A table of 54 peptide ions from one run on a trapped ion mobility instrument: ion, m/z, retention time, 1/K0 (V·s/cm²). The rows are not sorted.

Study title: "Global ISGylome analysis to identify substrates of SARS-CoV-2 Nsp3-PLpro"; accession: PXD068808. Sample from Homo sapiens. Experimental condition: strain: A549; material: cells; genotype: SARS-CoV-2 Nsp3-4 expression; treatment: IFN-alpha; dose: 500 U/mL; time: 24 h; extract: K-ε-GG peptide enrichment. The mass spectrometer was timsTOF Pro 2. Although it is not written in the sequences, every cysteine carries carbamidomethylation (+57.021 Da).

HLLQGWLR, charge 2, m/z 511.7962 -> 1/K0 0.825, RT 34.7 min
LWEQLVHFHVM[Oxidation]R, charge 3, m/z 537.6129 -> 1/K0 0.772, RT 38.2 min
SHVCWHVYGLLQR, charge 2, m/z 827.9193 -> 1/K0 1.026, RT 34.5 min
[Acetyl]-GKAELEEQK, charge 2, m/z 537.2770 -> 1/K0 0.799, RT 20.6 min
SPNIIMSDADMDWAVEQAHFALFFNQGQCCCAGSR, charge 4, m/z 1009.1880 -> 1/K0 1.084, RT 52.9 min
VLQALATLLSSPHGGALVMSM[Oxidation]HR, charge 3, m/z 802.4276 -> 1/K0 1.044, RT 44.5 min
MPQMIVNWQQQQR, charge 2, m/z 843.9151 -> 1/K0 1.003, RT 37.7 min
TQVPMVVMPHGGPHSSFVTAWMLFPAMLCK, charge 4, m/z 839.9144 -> 1/K0 0.953, RT 53.2 min
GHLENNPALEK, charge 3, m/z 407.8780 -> 1/K0 0.731, RT 19.1 min
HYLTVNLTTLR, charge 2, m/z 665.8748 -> 1/K0 0.925, RT 35.3 min
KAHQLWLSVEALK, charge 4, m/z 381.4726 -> 1/K0 0.713, RT 35.5 min
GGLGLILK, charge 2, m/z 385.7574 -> 1/K0 0.720, RT 36.9 min
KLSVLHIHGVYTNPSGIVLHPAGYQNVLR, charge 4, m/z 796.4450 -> 1/K0 1.035, RT 37.2 min
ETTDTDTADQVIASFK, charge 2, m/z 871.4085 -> 1/K0 1.035, RT 38.4 min
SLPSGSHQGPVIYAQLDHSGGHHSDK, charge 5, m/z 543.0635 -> 1/K0 0.808, RT 25.3 min
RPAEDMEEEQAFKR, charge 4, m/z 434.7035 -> 1/K0 0.711, RT 22.4 min
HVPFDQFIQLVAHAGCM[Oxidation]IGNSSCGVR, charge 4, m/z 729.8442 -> 1/K0 0.918, RT 49.5 min
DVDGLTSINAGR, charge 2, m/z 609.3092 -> 1/K0 0.865, RT 29.8 min
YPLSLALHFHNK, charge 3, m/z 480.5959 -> 1/K0 0.746, RT 34.3 min
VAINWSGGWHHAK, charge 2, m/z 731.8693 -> 1/K0 0.965, RT 29.3 min
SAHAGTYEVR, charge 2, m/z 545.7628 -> 1/K0 0.814, RT 16.8 min
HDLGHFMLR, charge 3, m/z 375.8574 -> 1/K0 0.735, RT 29.1 min
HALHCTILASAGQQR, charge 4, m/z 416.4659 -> 1/K0 0.747, RT 23.1 min
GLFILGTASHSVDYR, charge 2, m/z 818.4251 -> 1/K0 1.090, RT 38.7 min
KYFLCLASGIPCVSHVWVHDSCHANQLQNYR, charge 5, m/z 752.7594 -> 1/K0 0.911, RT 40.0 min
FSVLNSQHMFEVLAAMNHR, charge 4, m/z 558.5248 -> 1/K0 0.820, RT 46.0 min
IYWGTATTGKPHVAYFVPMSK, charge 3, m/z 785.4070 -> 1/K0 0.945, RT 37.3 min
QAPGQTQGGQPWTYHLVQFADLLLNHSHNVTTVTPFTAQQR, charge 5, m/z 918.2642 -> 1/K0 0.986, RT 54.0 min
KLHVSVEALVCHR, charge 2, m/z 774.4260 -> 1/K0 1.001, RT 29.1 min
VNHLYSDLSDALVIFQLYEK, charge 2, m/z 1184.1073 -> 1/K0 1.248, RT 54.2 min
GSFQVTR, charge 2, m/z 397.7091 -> 1/K0 0.719, RT 21.6 min
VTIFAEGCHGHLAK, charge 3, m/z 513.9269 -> 1/K0 0.763, RT 25.6 min
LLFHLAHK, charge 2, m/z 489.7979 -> 1/K0 0.795, RT 28.0 min
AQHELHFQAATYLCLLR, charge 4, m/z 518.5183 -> 1/K0 0.783, RT 41.1 min
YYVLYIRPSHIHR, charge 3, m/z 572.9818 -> 1/K0 0.794, RT 29.6 min
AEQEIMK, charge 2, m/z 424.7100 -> 1/K0 0.754, RT 18.8 min
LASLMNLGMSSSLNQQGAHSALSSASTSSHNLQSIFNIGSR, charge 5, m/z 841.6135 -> 1/K0 1.012, RT 45.7 min
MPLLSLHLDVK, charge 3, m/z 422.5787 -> 1/K0 0.732, RT 41.6 min
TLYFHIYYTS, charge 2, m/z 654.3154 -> 1/K0 0.910, RT 41.3 min
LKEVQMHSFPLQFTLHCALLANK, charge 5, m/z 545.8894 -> 1/K0 0.822, RT 41.8 min
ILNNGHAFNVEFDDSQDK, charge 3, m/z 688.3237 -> 1/K0 0.820, RT 33.2 min
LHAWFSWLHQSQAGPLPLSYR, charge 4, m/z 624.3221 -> 1/K0 0.828, RT 44.8 min
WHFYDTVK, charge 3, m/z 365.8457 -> 1/K0 0.705, RT 31.6 min
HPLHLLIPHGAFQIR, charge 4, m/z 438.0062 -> 1/K0 0.787, RT 35.8 min
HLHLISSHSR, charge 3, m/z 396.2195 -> 1/K0 0.702, RT 17.2 min
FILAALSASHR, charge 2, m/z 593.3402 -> 1/K0 0.908, RT 36.2 min
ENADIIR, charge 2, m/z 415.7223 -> 1/K0 0.731, RT 22.0 min
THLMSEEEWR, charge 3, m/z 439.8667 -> 1/K0 0.714, RT 27.1 min
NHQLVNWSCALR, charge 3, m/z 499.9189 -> 1/K0 0.761, RT 33.6 min
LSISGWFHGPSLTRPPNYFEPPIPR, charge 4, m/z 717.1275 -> 1/K0 1.000, RT 45.9 min
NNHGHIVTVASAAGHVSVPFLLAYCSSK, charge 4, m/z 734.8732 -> 1/K0 0.951, RT 40.1 min
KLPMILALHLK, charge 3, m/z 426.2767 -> 1/K0 0.748, RT 39.2 min
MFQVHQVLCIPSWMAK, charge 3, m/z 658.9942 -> 1/K0 0.869, RT 45.1 min
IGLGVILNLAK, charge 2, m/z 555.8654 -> 1/K0 0.853, RT 47.9 min